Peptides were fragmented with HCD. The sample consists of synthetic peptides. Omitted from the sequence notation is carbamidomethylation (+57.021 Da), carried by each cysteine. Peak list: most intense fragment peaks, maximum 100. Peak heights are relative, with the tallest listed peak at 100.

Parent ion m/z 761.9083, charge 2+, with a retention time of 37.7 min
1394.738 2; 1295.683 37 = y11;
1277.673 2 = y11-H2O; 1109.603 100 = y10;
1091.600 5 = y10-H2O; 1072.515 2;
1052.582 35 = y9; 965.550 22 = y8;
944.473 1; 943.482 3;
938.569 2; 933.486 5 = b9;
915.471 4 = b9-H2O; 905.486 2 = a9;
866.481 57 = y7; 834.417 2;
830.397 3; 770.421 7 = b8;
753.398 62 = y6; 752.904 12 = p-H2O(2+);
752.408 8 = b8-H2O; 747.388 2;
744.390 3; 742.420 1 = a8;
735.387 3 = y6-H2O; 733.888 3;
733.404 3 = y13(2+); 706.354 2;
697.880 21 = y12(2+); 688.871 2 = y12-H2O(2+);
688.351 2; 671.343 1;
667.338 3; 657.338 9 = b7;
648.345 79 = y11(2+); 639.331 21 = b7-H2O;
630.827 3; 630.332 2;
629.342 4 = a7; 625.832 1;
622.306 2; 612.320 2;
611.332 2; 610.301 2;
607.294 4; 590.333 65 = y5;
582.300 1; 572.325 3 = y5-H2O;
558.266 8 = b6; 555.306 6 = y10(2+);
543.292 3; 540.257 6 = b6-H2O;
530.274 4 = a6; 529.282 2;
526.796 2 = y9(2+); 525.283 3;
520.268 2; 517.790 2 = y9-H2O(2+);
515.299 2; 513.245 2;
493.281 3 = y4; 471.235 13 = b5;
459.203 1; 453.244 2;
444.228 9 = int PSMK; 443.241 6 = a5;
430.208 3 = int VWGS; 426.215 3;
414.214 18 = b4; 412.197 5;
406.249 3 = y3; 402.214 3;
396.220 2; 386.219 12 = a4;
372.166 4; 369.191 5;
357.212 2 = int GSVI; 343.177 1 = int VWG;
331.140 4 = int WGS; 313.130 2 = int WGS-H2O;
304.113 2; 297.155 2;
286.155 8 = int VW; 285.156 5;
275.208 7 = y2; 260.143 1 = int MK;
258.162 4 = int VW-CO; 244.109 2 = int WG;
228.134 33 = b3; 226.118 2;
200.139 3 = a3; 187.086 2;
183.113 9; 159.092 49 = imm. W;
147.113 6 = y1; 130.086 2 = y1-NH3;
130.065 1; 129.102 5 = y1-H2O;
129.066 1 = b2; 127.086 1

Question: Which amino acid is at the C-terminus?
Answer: K = lysine.

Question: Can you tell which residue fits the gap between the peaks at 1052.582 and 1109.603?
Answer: The distance between the peaks is 57.021, which fits the residue mass of glycine (G), 57.021.

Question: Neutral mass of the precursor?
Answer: Taking the proton mass 1.00728 off the m/z and then multiplying by 2 gives 1521.802 Da.

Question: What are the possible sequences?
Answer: GAVWGSVIYPSMKK
Certainty: 99%

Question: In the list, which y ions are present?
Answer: y1, y2, y3, y4, y5, y6, y7, y8, y9, y10, y11, y12 and y13.